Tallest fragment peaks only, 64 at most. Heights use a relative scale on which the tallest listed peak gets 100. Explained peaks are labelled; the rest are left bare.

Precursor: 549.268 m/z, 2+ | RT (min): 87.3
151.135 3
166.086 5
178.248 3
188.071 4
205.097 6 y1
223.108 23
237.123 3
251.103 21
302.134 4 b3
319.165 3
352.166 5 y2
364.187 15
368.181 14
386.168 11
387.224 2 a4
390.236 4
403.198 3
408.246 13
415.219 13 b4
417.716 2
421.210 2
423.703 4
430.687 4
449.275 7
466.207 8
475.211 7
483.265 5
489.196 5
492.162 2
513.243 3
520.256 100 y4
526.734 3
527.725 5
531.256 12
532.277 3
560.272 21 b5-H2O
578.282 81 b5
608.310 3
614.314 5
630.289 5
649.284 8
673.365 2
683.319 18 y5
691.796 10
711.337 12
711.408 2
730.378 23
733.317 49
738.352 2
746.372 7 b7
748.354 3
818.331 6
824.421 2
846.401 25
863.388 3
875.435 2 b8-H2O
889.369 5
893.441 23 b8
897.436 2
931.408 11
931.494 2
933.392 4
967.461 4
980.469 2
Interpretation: TEALYPAFW, 99%
Formula: C55H72N10O14; Theoretical neutral mass: 1096.5229 Da; Backbone bonds with an ion: 5 of 8; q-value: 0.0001; Protein: E3 ubiquitin/ISG15 ligase TRIM25 (TRIM25, Q14258); Observed mass: 1096.521 Da; Residues the ladder does not order: T1-A3, P6-A7

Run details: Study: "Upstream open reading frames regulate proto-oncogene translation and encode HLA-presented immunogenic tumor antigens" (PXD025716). Species of origin: Homo sapiens. Immunopeptidome study searching for HLA class I ligands derived from upstream open reading frames (uORFs) in malignant and benign tissues to find tumor-associated antigens. This deposit holds only benign CD34-enriched hematopoietic progenitor cells from five donors, each measured in 3 to 5 technical replicate injections. Conditions of this sample: material: CD34-enriched hematopoietic progenitor cells from mobilized blood; clinical group: benign (no hematological malignancy); extract: HLA class I peptides (W6/32 immunoaffinity); method: nano-LC-MS/MS, Orbitrap Fusion Lumos, CID, positive. There was no protease digestion in this experiment. Fragmentation = CID.